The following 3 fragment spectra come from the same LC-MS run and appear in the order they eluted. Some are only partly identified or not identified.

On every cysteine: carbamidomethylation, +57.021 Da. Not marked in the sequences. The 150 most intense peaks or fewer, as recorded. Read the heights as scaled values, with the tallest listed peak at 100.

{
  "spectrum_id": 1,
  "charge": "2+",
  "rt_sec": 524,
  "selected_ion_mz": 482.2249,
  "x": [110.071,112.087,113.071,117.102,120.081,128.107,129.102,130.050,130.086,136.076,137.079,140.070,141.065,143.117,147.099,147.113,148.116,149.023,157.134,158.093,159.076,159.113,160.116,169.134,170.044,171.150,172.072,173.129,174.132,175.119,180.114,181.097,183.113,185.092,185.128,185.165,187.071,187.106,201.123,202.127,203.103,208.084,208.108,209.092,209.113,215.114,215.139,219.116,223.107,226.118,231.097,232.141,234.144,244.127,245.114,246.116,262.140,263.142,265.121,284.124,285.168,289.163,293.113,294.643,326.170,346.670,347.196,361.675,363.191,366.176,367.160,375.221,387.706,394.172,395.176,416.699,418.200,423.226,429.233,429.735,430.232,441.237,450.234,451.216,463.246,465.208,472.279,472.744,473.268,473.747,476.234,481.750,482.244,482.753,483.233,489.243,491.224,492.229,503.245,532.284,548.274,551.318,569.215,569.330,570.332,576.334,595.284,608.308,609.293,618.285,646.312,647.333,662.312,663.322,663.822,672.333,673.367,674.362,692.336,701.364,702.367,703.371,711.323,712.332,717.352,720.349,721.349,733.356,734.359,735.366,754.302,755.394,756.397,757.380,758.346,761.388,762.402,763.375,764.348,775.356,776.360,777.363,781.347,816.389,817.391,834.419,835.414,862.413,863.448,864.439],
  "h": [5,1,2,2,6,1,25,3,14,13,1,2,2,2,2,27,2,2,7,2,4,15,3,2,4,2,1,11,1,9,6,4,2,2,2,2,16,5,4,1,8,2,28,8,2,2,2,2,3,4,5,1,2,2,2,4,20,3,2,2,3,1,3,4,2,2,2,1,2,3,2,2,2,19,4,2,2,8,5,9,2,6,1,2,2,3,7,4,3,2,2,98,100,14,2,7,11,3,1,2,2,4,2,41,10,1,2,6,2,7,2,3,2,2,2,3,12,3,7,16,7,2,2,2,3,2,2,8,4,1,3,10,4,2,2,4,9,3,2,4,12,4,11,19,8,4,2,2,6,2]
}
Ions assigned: 147.113 is y1 | 347.196 is y3 | 476.234 is y4 | 662.312 is y5 | 733.356 is y6 | 231.097 is b2 | 129.102 is y1-H2O | 130.086 is y1-NH3 | 284.124 is b3-H2O | 203.103 is a2 | 148.116 is y1 isotope | 734.359 is y6 isotope | 735.366 is y6 2nd isotope
Peptide: TEAWEAEK, 75%

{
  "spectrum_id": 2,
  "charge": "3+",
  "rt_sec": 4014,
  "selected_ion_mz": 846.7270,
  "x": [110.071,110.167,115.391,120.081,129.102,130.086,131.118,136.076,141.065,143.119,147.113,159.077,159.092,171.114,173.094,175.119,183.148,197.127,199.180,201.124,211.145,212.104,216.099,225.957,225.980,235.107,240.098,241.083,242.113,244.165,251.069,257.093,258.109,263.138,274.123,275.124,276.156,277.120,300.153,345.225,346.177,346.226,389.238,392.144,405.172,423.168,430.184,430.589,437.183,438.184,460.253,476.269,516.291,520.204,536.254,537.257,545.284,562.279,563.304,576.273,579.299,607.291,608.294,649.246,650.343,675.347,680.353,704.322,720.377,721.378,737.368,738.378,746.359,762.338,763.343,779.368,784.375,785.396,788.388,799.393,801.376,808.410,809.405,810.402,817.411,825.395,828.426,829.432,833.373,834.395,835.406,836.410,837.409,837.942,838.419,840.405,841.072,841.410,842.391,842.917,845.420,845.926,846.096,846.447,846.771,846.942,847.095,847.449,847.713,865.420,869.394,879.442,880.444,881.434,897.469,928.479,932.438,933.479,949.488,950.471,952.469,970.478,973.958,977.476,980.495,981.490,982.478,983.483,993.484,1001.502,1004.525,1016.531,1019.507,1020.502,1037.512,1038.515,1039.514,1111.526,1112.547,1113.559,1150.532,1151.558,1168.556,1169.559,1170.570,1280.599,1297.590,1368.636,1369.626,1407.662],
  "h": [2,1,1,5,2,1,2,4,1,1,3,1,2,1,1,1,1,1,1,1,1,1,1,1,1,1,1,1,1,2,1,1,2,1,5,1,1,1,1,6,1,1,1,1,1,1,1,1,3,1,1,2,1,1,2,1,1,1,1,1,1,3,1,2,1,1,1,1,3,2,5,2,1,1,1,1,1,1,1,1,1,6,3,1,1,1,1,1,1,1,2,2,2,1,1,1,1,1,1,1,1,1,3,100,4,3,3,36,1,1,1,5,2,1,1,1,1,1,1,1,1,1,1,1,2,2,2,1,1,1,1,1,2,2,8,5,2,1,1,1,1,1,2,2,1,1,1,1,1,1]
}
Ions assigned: nothing assigned
Peptide: not identified

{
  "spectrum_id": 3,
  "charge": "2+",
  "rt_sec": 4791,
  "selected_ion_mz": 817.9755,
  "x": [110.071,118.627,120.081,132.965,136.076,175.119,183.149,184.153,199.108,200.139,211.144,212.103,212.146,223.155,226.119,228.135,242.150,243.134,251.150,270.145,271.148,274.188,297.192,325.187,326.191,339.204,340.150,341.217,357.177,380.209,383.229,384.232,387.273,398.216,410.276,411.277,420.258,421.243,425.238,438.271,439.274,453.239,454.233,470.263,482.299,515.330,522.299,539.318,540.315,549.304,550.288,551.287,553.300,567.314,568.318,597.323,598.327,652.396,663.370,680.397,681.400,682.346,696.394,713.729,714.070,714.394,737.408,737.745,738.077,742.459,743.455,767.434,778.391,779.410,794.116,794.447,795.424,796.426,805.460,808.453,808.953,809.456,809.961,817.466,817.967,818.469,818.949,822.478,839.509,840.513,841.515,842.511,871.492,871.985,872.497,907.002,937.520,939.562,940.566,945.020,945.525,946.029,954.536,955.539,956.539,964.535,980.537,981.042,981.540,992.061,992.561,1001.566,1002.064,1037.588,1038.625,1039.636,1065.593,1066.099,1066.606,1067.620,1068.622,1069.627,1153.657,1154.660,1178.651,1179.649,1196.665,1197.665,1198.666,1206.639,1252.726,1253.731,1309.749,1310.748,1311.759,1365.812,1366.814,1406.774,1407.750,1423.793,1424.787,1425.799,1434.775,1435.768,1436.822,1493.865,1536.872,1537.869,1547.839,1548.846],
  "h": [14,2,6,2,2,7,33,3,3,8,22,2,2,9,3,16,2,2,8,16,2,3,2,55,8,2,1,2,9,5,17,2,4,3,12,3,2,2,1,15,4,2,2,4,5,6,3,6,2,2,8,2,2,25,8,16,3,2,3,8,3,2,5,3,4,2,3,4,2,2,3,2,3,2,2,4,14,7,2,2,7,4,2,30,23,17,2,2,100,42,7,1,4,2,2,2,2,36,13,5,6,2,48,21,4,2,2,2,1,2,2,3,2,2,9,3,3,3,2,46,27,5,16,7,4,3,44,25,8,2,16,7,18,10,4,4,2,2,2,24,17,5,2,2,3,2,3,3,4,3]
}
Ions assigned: nothing assigned
Peptide: no peptide assigned

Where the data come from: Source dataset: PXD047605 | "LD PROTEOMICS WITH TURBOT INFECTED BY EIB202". The sample analysed here came from Scophthalmus maximus. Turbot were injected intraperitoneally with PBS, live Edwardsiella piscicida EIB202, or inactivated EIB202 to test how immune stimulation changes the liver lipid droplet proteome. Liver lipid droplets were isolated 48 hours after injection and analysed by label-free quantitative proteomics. The sample: material: liver lipid droplets; time: 48 hours post-injection; treatment: PBS injection (control). Peptides were generated by digestion with trypsin. Acquired on Q Exactive HF with HCD.